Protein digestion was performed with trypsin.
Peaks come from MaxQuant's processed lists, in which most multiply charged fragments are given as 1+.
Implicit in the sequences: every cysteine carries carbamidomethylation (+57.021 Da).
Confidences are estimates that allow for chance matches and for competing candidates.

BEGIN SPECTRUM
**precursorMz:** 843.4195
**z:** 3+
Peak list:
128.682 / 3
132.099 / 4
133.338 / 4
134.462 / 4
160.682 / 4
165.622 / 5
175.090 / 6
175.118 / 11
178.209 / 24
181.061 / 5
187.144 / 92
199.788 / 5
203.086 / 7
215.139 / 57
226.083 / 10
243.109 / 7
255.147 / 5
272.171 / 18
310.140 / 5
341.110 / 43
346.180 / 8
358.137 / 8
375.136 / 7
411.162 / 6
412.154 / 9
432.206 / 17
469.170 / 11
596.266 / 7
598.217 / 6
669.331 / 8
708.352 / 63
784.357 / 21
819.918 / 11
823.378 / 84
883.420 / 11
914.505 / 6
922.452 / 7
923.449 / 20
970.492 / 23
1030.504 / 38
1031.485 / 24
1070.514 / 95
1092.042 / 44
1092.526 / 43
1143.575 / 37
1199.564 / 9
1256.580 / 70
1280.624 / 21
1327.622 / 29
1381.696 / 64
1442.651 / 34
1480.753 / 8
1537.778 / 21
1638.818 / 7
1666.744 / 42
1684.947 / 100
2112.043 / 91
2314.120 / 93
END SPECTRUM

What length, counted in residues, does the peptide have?
Peptide length = 23 residues.

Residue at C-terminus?
Arginine [R].

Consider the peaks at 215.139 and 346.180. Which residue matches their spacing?
The residue matching the gap of 131.041 is methionine (M), residue mass 131.040.

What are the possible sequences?
- TLMAGDTSLTGVTHIFVDEVHER (99%)

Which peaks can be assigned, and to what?
  175.090 int. MA-CO
  175.118 y1
  187.144 a2
  203.086 int. MA
  215.139 b2
  346.180 b3
  375.136 int. MAGD
  669.331 y5
  784.357 y6
  819.918 y14++
  883.420 y7
  970.492 y17++
  1030.504 y8
  1092.042 y20++
  1143.575 y9
  1280.624 y10
  1381.696 y11
  1480.753 y12
  1537.778 y13
  1638.818 y14
  2112.043 y19
  2314.120 y21